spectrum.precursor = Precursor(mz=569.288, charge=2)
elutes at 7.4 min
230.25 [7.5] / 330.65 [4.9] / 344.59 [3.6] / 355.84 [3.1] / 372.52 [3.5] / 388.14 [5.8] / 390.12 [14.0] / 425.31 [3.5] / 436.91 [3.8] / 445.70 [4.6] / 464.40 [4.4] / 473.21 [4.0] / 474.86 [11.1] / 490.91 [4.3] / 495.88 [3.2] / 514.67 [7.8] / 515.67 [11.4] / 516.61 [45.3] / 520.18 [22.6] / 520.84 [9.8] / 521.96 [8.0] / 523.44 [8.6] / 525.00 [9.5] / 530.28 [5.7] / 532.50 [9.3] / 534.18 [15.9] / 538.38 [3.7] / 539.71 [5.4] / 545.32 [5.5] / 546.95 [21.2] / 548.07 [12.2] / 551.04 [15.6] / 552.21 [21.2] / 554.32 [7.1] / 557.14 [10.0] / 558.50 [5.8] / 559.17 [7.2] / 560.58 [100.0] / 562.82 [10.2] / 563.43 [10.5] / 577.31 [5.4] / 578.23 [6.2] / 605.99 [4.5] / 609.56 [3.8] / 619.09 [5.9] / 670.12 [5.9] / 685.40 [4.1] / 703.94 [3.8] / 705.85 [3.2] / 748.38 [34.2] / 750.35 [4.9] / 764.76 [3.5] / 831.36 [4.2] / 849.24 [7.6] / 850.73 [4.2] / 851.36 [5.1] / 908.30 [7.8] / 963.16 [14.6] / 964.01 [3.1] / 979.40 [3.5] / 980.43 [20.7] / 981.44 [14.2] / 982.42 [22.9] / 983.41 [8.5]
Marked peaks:
- 560.58: p-H2O 2+
- 748.38: b6
- 963.16: b8
- 390.12: y3
- 849.24: b7
- 388.14: b2
- 851.36: y8
- 750.35: y7
- 831.36: b7-H2O
- 964.01: b8 isotope
Interpretation: [TMT6plex]-GTSGSETNR 99%
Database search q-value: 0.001
Protein match: Adenomatous polyposis coli protein (Apc, Q61315)
Position in protein: 1104-1112
Species: Mus musculus
Order not fixed by the main ion series: S3-E6

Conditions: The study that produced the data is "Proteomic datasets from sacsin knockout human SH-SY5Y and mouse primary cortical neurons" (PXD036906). The material is from Mus musculus. Enzymatic digestion was performed using trypsin. Fragmentation = CID. Fragment masses are of low resolution, good to about 0.5 m/z.